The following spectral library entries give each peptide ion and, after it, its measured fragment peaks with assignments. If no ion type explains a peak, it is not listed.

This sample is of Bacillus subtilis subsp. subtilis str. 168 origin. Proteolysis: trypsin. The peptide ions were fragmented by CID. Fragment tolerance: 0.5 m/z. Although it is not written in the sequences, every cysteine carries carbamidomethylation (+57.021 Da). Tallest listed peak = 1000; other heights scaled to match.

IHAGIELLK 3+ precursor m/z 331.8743
130.0 = 122 y1-NH3
147.1 = 141 y1
187.1 = 136 y3 2+
246.6 = 94 b5 2+
251.5 = 144 y4 2+
260.2 = 246 y2
302.1 = 39 b6-H2O 2+
311.2 = 982 b6 2+
367.8 = 249 b7 2+
373.2 = 1000 y3
374.2 = 127 y3 iso1
379.2 = 138 b4
380.2 = 28 b4 iso1
424.4 = 40 b8 2+
484.3 = 308 y4-H2O
485.4 = 59 y4-H2O iso1
492.3 = 440 b5
493.3 = 97 b5 iso1
502.3 = 391 y4
503.3 = 63 y4 iso1
621.4 = 158 b6
622.4 = 28 b6 iso1
ID confidence: firm